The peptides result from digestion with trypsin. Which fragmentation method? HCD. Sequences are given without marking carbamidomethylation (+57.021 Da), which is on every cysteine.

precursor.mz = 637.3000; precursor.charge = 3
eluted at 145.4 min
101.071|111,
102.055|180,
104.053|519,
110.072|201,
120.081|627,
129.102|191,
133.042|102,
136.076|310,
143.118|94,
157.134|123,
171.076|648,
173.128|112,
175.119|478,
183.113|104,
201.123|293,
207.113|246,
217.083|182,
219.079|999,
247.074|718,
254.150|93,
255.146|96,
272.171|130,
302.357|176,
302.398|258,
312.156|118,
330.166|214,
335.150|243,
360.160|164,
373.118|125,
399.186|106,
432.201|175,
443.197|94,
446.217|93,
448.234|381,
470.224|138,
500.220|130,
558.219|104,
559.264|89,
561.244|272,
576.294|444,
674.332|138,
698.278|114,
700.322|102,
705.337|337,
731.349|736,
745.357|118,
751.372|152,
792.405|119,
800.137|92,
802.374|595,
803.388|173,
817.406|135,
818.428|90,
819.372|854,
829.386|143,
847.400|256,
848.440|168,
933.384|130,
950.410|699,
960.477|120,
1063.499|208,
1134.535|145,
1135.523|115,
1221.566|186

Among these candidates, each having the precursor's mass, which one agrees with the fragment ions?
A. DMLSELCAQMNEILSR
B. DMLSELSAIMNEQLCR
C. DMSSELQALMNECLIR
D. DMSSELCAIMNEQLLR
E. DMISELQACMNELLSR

It is B, DMLSELSAIMNEQLCR. b and y ions matched to peaks: 4 for A, 14 for B, 3 for C, 3 for D and 5 for E.

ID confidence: confident
Ion assignments:
ion	m/z
y1	175.119
y2	335.150
y3	448.234
y4	576.294
y5	705.337
y6	819.372
y7	950.410
y8	1063.499
y9	1134.535
y10	1221.566
b2	247.074
b3	360.160
b8	847.400
b9	960.477
y4-NH3	559.264
y7-NH3	933.384
b5-H2O	558.219
b8-H2O	829.386
a2	219.079
internal LS-CO	173.128
internal LS-H2O	183.113
internal LS	201.123
internal SE	217.083
internal LSE-H2O	312.156
internal LSE	330.166
Imm-Q	101.071
Imm-E	102.055
Imm-M	104.053
Imm-C(cam)	133.042
y9 13C	1135.523